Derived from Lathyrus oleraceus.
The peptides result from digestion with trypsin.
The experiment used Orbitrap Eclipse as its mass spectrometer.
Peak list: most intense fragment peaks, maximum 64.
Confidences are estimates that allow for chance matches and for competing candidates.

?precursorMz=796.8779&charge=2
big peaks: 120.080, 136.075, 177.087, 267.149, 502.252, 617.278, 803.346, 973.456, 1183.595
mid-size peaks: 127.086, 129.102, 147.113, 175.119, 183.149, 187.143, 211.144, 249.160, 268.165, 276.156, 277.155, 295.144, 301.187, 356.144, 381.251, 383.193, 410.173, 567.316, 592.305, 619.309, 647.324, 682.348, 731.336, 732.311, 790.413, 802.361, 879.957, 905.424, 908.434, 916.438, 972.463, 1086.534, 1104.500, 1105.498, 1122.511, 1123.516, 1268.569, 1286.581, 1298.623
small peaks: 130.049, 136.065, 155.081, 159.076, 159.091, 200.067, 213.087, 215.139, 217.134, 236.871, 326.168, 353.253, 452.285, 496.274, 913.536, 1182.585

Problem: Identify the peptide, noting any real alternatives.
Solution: {"FFDPLGLAN[Deamidated]DPEEK": "near certain, 99%"}

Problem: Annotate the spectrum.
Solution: 147.113 [y1 +K], 276.156 [y2 +E], 502.252 [y4 +PE], 617.278 [y5 +D], 732.311 [y6 +N[Deamidated]], 803.346 [y7 +A], 916.438 [y8 +L], 973.456 [y9 +G], 1086.534 [y10 +L], 1183.595 [y11 +P], 592.305 [y11 2+], 1298.623 [y12 +D], 295.144 [b2 +FF], 410.173 [b3 +D], 790.413 [b7], 129.102 [y1-H2O], 267.149 [a2], 183.149 [int(PL-CO)], 211.144 [int(PL)], 213.087 [int(DP)], 268.165 [int(PLG)], 356.144 [int(PEE)], 381.251 [int(PLGL)], 383.193 [int(DPLG)], 567.316 [int(PLGLAN[Deamidated])], 120.080 [imm. F]

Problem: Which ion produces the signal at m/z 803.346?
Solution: The signal at m/z 803.346 is annotated y7: the last 7 residues (ANDPEEK), charge 1+.